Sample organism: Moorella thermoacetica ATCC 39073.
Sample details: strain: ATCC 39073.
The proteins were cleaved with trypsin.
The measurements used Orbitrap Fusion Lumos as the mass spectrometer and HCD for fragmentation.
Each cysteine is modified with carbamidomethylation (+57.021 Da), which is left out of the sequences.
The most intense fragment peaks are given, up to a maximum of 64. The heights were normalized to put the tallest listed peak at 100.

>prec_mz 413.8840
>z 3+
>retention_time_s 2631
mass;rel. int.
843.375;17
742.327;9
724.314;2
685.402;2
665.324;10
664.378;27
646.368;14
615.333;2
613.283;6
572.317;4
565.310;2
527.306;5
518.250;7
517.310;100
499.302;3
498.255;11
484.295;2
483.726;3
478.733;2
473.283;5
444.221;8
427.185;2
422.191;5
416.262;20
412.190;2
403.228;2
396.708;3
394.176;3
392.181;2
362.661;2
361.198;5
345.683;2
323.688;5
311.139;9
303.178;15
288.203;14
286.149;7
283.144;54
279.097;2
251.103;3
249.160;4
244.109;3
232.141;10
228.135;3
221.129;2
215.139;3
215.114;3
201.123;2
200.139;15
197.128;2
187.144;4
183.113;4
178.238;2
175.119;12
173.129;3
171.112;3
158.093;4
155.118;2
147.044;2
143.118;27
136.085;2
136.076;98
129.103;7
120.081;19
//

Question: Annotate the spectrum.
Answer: 136.076 [immonium Y] | 158.093 [y1-NH3] | 175.119 [y1] | 215.114 [y2-NH3] | 232.141 [y2] | 249.160 [a2] | 392.181 [b3] | 444.221 [y4] | 572.317 [y5] | 685.402 [y6]

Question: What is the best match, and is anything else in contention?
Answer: YLDYLKPDGR (prob. 0.99)
Likely also present: GINLTEDHWR/3 at m/z 414.21, with 171.112 [b2] | 361.198 [y2] | 498.255 [y3] | 613.283 [y4] | 742.327 [y5] | 843.375 [y6]